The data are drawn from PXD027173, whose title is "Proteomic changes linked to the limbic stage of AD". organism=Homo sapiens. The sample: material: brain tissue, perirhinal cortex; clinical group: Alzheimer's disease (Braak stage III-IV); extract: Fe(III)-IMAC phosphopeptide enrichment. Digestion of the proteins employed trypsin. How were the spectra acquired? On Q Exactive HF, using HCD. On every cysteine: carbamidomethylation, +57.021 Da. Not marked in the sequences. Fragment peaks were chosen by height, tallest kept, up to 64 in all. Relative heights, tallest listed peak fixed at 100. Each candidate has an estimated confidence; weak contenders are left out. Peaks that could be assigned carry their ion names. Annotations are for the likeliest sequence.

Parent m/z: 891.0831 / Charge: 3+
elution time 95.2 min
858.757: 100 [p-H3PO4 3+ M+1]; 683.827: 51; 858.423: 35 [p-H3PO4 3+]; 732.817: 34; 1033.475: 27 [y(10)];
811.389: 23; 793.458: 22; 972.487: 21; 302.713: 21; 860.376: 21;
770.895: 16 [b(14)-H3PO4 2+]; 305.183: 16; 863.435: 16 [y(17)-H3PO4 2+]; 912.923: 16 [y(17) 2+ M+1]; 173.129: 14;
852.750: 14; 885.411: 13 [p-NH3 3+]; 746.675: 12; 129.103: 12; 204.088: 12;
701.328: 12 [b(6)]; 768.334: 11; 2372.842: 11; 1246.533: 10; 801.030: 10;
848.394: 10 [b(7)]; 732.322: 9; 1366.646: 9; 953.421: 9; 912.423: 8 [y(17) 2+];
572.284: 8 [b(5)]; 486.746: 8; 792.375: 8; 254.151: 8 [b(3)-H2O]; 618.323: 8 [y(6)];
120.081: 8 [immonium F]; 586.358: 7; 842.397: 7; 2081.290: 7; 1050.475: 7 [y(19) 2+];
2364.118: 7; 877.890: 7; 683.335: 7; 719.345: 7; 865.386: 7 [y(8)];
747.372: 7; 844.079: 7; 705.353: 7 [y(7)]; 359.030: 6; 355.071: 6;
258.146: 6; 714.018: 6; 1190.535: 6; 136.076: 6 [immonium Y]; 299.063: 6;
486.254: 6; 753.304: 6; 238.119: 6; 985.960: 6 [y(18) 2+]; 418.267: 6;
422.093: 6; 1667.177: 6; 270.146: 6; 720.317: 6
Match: ASLYHEFPGLDKLS[+79.9663]PACSGTSTPR, probability 0.90
Modifications: phosphorylation on S14 | Formula: C113H176N31O40PS | Monoisotopic mass: 2670.2149 Da | Precursor mass error: +4.7 ppm | Intensity explained: 38% | Taxon: Homo sapiens | Precursor neutral mass: 2670.227 Da | Residues whose order the peaks leave open: A1-H5, P8-S14, P15-A16, G19-R24